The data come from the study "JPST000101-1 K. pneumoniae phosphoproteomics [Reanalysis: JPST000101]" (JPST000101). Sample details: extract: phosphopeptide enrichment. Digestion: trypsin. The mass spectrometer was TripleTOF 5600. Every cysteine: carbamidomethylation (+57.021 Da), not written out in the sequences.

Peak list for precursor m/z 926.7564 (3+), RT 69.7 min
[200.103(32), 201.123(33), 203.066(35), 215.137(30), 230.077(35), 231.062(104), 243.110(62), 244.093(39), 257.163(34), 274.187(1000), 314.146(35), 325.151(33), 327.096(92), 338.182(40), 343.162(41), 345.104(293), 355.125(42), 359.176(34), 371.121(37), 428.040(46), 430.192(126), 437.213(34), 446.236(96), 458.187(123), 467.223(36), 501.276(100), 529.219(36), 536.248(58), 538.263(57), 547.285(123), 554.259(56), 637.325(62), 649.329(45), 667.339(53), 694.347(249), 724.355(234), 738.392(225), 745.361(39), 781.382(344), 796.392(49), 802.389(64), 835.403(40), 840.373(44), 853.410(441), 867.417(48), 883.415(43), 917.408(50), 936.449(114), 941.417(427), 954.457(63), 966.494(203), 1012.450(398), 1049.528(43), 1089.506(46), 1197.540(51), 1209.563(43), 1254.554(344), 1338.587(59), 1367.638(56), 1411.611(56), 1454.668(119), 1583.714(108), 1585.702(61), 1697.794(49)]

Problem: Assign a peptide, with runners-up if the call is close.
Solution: {"DDGGLAETVSHIESIGGQACSFTGDVR": "99%"}

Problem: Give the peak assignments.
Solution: internal-QA 200.103; internal-TV 201.123; a2 203.066; internal-DGG 230.077; b2 231.062; internal-GGQ 243.110; y2-NH3 257.163; y2 274.187; internal-GGQA 314.146; b4-H2O 327.096; internal-SHI 338.182; internal-DGGL 343.162; b4 345.104; a5 430.192; y4 446.236; b5 458.187; internal-SHIE 467.223; b6 529.219; y5 547.285; y6 694.347; y7 781.382; b9-H2O 840.373; y8 941.417; y9 1012.450; y11 1197.540; y12 1254.554; y13 1367.638; y14 1454.668; y15 1583.714

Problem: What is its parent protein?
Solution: Short chain dehydrogenase (SAMEA3649733_00032, A0ABD7NGZ2), residues 49 to 75; number of other genes with the same peptide: 6.

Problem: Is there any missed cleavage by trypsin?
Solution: Missed cleavages: none.

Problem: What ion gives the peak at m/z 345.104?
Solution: The peak at m/z 345.104 is the ion b4, which here means the first 4 residues (DDGG), charge 1+.